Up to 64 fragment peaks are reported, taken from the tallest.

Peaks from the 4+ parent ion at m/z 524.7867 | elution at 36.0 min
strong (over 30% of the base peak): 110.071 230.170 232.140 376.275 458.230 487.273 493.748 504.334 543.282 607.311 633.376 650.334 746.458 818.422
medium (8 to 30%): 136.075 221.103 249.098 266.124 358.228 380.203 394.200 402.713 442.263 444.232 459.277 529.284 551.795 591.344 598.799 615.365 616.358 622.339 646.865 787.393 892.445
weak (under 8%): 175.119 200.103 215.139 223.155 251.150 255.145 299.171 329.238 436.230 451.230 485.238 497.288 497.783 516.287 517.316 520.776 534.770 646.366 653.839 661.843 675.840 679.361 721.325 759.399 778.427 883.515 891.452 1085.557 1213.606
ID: [TMT6plex]-QEYHQAVQHLEQK[TMT6plex]
ID confidence: secure, 99%
Modified residues: a TMT 6/10/11-plex tag on the N-terminus and a TMT 6/10/11-plex tag on K13
Calculated monoisotopic mass: 2095.1216 Da
Precursor error: -1.9 ppm
Explained intensity: 77%
Protein: Nucleobindin-2 (Nucb2, P81117)
Residues: 387-399
Taxon: Mus musculus
Neutral mass: 2095.118 Da
Order taken from the database: none
Interpreted peaks: {"110.071": "immonium H", "136.075": "immonium Y", "200.103": "internal QA", "223.155": "internal HL-28", "230.170": "intact tag", "251.150": "internal HL", "266.124": "internal HQ", "299.171": "internal QAV", "358.228": "b(1)", "376.275": "y(1)", "394.200": "b(4)^2", "436.230": "internal HQAV", "442.263": "y(5)^2", "458.230": "b(5)^2", "459.277": "a(2)", "485.238": "b(6)-17^2", "487.273": "b(2)", "493.748": "b(6)^2", "497.288": "y(6)-18^2", "497.783": "y(6)-17^2", "504.334": "y(2)", "534.770": "b(7)-17^2", "543.282": "b(7)^2", "591.344": "y(8)^2", "598.799": "b(8)-17^2", "607.311": "b(8)^2", "615.365": "y(3)-18", "622.339": "a(3)", "633.376": "y(3)", "646.366": "y(9)-18^2", "646.865": "y(9)-17^2", "650.334": "b(3)", "675.840": "b(9)^2", "746.458": "y(4)", "759.399": "a(4)", "787.393": "b(4)", "883.515": "y(5)", "1085.557": "b(7)", "1213.606": "b(8)"}

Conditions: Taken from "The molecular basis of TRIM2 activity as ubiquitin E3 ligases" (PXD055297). The study covers Homo sapiens and Mus musculus. Sample conditions: method: TMT isobaric labelling, high pH reversed-phase fractionation, nanoLC-MS/MS DDA; fraction: fraction 10. The enzyme used for digestion was trypsin. The peptide ions were fragmented by HCD.